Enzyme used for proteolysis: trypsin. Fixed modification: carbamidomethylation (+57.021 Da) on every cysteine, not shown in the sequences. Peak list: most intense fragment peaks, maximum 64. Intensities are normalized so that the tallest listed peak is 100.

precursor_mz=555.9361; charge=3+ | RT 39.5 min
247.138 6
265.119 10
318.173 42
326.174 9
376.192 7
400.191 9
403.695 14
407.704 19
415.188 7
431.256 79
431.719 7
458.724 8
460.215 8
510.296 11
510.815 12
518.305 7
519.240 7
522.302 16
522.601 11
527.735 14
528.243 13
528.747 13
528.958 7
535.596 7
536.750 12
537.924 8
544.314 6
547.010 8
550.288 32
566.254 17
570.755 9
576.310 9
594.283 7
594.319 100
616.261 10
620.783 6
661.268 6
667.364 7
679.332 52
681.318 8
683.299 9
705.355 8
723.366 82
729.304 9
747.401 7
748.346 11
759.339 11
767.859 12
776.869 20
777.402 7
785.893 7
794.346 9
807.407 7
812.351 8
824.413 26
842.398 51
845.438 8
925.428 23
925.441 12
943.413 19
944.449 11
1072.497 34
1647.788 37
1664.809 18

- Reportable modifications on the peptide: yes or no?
  No.

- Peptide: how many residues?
  A total of 14 residues.

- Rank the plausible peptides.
  - LGLHEEYTEYLGNK - 0.99

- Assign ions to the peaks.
  318.173 -> y3 | 403.695 -> y7-18^2 | 431.256 -> y4 | 522.302 -> a5 | 527.735 -> b9-18^2 | 536.750 -> b9^2 | 550.288 -> b5 | 594.319 -> y5 | 679.332 -> b6 | 683.299 -> y11-17^2 | 705.355 -> y6-18 | 723.366 -> y6 | 748.346 -> y12^2 | 767.859 -> y13-18^2 | 776.869 -> y13^2 | 824.413 -> y7 | 842.398 -> b7 | 925.441 -> b8-18 | 1072.497 -> b9

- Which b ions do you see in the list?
  b5, b6, b7 and b9.

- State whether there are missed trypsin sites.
  No missed sites.

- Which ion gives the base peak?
  Peak at m/z 594.319, assigned y5: the last 5 residues (YLGNK), charge 1+.